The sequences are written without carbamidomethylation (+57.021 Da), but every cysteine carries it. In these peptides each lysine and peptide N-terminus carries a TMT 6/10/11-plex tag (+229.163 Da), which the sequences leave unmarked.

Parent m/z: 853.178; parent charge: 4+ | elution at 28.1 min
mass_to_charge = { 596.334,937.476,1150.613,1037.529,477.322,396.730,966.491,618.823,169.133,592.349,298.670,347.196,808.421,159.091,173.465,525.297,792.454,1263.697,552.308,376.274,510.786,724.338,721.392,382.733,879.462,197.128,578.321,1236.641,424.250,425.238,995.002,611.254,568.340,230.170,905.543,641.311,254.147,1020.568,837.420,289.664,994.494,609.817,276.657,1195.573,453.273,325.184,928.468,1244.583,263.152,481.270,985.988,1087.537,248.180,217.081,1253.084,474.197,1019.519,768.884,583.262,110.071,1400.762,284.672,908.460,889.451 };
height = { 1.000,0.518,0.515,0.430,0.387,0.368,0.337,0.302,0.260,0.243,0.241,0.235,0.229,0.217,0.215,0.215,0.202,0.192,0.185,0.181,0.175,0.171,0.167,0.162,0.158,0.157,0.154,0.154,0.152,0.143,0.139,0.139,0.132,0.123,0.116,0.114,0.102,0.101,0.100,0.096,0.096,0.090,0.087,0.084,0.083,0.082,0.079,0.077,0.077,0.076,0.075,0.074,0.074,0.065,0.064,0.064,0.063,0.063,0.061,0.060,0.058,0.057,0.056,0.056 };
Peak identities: 376.274 = y1, 477.322 = y2, 592.349 = y3, 721.392 = y4, 808.421 = y5, 879.462 = y6, 966.491 = y7, 1037.529 = y8, 1150.613 = y9, 1263.697 = y10, 1400.762 = y11, 937.476 = y15(2+), 994.494 = y16(2+), 1087.537 = y17(2+), 1195.573 = y19(2+), 1253.084 = y20(2+), 424.250 = b2, 525.297 = b3, 263.152 = b3(2+), 596.334 = b4, 298.670 = b4(2+), 347.196 = b5(2+), 792.454 = b6, 396.730 = b6(2+), 905.543 = b7, 453.273 = b7(2+), 1020.568 = b8, 510.786 = b8(2+), 1236.641 = b10, 618.823 = b10(2+), 768.884 = b12(2+), 1019.519 = y8-18, 928.468 = y15-18(2+), 985.988 = y16-17(2+), 1244.583 = y20-17(2+), 254.147 = b3-18(2+), 578.321 = b4-18, 289.664 = b4-18(2+), 552.308 = b9-18(2+), 609.817 = b10-18(2+), 568.340 = a4, 169.133 = internal PV-28, 197.128 = internal PV, 217.081 = internal DT, 425.238 = internal PVLD, 474.197 = internal PFND, 611.254 = internal PFNDH, 641.311 = internal PVLDTD, 724.338 = internal PFNDHI, 110.071 = H immonium, 159.091 = W immonium, 230.170 = whole tag, 995.002 = y16(2+) iso1
Proposed sequence: GHTAPVLDTDWNPFNDHIIASASEDTK (prob. 0.99)
PTMs: only the fixed ones
Theoretical neutral mass: 3408.6992 Da
Intensity explained: 91%
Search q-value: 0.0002
Protein match: Coronin (CTHT_0070970, G0SFI7)
Protein positions: 79-105
Taxon: Chaetomium thermophilum

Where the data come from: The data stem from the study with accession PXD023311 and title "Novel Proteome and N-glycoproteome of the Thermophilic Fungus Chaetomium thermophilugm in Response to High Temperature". The sample was prepared from Thermochaetoides thermophila. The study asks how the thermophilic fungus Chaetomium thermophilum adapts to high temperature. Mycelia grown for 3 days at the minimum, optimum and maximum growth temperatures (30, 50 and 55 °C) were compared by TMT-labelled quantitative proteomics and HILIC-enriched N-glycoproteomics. The sample: strain: CGMCC 3.17990; material: mycelium; medium: CCM medium; time: 3 days growth; temperature: 30, 50 and 55 °C mixed in one TMT set; fraction: 14. For digestion, trypsin was used. The measurements used Q Exactive Plus as the mass spectrometer and HCD for fragmentation.